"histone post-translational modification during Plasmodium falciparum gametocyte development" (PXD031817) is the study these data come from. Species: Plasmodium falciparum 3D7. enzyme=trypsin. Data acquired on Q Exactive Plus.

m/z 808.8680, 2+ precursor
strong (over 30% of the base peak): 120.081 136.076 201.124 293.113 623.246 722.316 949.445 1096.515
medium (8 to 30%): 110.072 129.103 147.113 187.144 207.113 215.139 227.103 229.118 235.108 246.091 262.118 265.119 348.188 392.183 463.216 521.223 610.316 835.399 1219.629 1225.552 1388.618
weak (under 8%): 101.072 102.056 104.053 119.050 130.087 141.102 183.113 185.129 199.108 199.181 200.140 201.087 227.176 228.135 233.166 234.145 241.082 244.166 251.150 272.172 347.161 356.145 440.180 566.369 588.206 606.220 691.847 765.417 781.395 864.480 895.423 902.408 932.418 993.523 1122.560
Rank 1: DIYEFNIVC[Carbamidomethyl]DNSK (prob. 0.99)
Modified residues: carbamidomethylation on C9 | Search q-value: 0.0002 | Protein's organism: Plasmodium falciparum | Order not shown by the fragments: D1-I2
Annotation: Imm-E 102.056; Imm-F 120.081; y1-H2O 129.103; y1-NH3 130.087; Imm-Y 136.076; y1 147.113; int. NI-CO 200.140; a2 201.124; int. NI 228.135; b2 229.118; y2 234.145; int. FN 262.118; int. YE-CO 265.119; int. YE 293.113; y3 348.188; b3 392.183; int. YEF 440.180; y4 463.216; b4 521.223; y5-NH3 606.220; y5 623.246; y6 722.316; y7 835.399; b7 895.423; y8-NH3 932.418; y8 949.445; y9 1096.515; y10 1225.552; y11 1388.618